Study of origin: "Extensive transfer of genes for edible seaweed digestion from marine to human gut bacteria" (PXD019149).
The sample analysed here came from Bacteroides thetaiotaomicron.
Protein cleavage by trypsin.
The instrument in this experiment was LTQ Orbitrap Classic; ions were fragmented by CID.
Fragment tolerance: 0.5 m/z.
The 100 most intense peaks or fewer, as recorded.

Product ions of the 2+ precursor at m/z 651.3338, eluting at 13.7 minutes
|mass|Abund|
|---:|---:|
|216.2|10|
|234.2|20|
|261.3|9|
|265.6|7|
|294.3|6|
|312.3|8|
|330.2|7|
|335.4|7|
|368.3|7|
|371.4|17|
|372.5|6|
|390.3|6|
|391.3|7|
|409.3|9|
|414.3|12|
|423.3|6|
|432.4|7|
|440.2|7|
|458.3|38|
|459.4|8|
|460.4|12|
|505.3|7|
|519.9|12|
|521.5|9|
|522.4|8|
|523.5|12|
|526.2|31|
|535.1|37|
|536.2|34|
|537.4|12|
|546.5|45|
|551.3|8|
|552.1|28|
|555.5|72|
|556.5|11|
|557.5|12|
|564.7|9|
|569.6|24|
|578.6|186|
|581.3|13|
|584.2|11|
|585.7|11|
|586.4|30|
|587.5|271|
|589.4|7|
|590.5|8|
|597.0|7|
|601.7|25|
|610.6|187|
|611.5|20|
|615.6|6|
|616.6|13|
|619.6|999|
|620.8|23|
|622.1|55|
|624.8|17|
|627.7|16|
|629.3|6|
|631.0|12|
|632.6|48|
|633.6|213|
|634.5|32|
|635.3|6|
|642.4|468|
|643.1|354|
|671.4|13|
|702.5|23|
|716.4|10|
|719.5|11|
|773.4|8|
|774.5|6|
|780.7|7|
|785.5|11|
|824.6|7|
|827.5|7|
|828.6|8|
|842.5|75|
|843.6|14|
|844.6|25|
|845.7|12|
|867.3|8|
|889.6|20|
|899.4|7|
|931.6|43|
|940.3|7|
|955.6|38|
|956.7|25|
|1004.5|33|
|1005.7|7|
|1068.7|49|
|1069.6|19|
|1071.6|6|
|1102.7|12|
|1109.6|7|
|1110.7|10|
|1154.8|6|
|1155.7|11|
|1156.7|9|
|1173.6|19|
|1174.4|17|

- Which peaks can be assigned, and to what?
  234.2 = y2, 458.3 = y4, 459.4 = y4 iso1, 578.6 = b11++ or y11-H2O++, 587.5 = y11++, 642.4 = p-H2O++, 842.5 = y8, 843.6 = y8 iso1, 844.6 = b8, 845.7 = b8 iso1, 931.6 = b9, 955.6 = y9, 956.7 = y9 iso1, 1068.7 = b10, 1069.6 = b10 iso1

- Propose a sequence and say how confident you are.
  KAM(ox)IGNNVSHSK [very strong]

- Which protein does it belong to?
  Large ribosomal subunit protein bL28 (rpmB, Q8A999), residues 11 to 22.

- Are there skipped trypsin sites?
  No cut occurred after K1, so the count is 1.

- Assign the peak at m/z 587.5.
  The peak at m/z 587.5 comes from y11++, that is, the last 11 residues (AMIGNNVSHSK), charge 2+.